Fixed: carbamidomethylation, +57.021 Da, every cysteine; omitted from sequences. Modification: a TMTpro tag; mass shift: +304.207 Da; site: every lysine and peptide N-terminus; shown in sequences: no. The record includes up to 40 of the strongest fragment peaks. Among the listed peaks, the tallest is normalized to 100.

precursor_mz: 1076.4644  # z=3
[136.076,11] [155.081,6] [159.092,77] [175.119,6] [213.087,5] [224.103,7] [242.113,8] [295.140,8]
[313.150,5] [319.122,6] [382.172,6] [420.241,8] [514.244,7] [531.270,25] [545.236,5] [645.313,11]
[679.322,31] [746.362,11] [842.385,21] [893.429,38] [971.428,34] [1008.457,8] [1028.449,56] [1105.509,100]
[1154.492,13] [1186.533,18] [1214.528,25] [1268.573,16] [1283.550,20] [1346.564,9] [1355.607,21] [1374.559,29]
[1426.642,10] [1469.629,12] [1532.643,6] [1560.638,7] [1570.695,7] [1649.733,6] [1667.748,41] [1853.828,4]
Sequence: DGSDYEGWCWPGSASYPDFTNPQMR (near certain, 99%)
PTMs: only the fixed ones
Monoisotopic mass: 3226.3721 Da
Precursor mass error: -0.2 ppm
Matched intensity: 92%
Bonds covered: 19 of 24
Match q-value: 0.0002
Interpreted peaks:
[136.076,11] [Y immonium] [155.081,6] [int(PG)] [159.092,77] [W immonium] [175.119,6] [y(1)] [213.087,5] [int(PD)] [224.103,7] [int(PGS-18)] [242.113,8] [int(PGS)] [295.140,8] [int(TNP-18)]
[313.150,5] [int(TNP)] [319.122,6] [n/a] [382.172,6] [n/a] [420.241,8] [b(1)] [514.244,7] [y(4)-17] [531.270,25] [y(4)] [545.236,5] [n/a] [645.313,11] [y(5)]
[679.322,31] [b(4)] [746.362,11] [y(6)] [842.385,21] [b(5)] [893.429,38] [y(7)] [971.428,34] [b(6)] [1008.457,8] [y(8)] [1028.449,56] [b(7)] [1105.509,100] [y(9)]
[1154.492,13] [n/a] [1186.533,18] [a(8)] [1214.528,25] [b(8)] [1268.573,16] [y(10)] [1283.550,20] [n/a] [1346.564,9] [a(9)] [1355.607,21] [y(11)] [1374.559,29] [b(9)]
[1426.642,10] [y(12)] [1469.629,12] [n/a] [1532.643,6] [a(10)] [1560.638,7] [b(10)] [1570.695,7] [y(14)] [1649.733,6] [y(15)-18] [1667.748,41] [y(15)] [1853.828,4] [y(16)]

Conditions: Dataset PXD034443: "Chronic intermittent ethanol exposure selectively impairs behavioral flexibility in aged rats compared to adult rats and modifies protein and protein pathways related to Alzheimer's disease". The analysed material came from Rattus norvegicus. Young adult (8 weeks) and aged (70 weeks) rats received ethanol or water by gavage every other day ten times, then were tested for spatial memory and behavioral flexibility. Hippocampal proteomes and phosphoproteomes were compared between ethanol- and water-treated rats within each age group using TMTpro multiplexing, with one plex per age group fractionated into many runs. Digestion was done with trypsin. The peptides were measured on Q Exactive HF.